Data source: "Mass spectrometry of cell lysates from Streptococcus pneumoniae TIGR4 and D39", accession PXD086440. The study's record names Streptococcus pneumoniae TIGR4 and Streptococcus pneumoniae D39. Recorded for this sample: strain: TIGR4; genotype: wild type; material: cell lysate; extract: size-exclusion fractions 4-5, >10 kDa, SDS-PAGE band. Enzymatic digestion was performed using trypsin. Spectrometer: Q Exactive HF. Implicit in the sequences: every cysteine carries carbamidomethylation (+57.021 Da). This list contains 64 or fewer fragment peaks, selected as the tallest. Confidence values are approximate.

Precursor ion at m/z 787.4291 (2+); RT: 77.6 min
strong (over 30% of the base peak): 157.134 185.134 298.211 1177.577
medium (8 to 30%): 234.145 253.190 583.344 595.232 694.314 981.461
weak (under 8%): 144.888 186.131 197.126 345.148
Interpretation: AILVPVSSLVMDDSK
Assignment confidence: 0.90
Could also be: n/a
Modified residues: none | Calculated monoisotopic mass: 1572.8433 Da | Precursor mass error: +0.2 ppm | Intensity explained: 62% | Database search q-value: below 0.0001 | Order taken from the database: A1-L3, P5-V6, S7-L9, M11-D13, S14-K15
Assignments:
234.145,y2
595.232,y5
694.314,y6
981.461,y9
1177.577,y11
298.211,b3
157.134,a2
197.126,int. VP
583.344,int. PVSSLV